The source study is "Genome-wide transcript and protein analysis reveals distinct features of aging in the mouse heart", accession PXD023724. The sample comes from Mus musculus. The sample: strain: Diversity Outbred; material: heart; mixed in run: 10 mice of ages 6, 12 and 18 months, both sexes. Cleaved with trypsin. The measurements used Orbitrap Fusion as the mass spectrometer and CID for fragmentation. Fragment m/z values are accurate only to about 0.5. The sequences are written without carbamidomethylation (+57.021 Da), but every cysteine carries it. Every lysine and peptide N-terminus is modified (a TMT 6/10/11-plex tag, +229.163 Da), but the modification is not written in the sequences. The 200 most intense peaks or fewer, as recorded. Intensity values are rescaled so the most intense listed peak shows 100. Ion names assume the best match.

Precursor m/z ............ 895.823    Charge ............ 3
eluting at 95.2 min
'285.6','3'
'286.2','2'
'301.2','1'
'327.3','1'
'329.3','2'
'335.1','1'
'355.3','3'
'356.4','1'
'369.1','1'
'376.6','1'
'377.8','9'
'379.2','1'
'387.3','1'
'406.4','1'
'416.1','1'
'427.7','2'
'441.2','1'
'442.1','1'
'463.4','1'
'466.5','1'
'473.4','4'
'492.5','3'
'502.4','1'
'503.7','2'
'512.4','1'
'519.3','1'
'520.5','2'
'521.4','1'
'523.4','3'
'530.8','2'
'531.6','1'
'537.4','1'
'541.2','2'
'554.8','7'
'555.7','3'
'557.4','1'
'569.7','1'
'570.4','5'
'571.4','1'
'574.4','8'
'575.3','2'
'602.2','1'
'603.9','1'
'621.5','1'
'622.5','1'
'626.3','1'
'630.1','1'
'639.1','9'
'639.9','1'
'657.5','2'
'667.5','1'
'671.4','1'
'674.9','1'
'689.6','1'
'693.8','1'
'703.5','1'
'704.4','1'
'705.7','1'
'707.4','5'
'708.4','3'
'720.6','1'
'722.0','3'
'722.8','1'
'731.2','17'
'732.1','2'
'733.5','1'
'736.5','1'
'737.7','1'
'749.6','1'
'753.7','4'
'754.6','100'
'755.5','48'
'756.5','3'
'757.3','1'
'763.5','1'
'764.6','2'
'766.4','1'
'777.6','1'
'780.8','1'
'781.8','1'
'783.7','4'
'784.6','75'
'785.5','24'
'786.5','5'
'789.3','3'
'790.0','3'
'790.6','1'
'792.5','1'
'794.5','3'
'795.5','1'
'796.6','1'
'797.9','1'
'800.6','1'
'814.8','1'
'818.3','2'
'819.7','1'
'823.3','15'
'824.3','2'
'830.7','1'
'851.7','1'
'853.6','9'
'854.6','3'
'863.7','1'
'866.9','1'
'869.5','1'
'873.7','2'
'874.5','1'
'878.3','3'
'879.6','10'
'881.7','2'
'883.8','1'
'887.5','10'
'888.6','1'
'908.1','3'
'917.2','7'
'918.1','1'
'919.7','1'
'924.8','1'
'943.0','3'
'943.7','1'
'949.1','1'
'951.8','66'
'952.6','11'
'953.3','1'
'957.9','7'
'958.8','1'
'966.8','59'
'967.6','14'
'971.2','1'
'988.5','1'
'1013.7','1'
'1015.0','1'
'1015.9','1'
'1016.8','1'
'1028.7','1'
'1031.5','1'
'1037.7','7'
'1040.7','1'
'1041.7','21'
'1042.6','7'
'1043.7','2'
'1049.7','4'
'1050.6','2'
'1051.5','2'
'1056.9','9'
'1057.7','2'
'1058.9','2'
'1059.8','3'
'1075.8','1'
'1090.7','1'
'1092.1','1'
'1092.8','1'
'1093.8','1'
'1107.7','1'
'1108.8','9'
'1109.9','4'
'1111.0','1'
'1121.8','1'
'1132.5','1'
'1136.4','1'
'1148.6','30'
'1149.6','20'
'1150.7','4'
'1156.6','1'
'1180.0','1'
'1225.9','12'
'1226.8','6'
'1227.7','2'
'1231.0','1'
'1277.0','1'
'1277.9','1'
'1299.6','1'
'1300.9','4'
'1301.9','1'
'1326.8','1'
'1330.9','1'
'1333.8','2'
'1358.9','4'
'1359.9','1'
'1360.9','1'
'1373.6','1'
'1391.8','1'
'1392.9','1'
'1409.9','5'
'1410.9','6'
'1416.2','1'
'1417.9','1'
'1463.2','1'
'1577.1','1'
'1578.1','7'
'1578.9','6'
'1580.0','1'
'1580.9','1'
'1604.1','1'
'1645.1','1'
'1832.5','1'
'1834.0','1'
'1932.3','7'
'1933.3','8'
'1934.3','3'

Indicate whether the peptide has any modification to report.
Negative.

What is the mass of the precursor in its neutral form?
Mass (neutral) 2684.447 Da, computed as (m/z − 1.00728) × 3.

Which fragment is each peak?
473.4 y2; 570.4 y3; 754.6 y5; 377.8 y5 2+; 853.6 y6; 1108.8 y9; 639.1 y11 2+; 731.2 y13 2+; 823.3 y15 2+; 951.8 y17 2+; 1056.9 y19 2+; 329.3 b1; 574.4 b4; 784.6 b6; 1041.7 b8; 1225.9 b10; 1409.9 b12; 1578.1 b14; 917.2 b17 2+; 966.8 b18 2+; 722.0 y13-H2O 2+; 908.1 b17-H2O 2+; 1049.7 b20-H2O 2+; 571.4 y3 M+1; 575.3 b4 M+1; 755.5 y5 M+1; 785.5 b6 M+1; 854.6 y6 M+1; 1042.6 b8 M+1; 1109.9 y9 M+1; 1226.8 b10 M+1; 1578.9 b14 M+1

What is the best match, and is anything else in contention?
1. VSSAPIPCPSPSPAPSAVPSPPK | confident, 99%

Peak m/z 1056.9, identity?
That peak, m/z 1056.9, is y19 2+: the last 19 residues (PIPCPSPSPAPSAVPSPPK), charge 2+.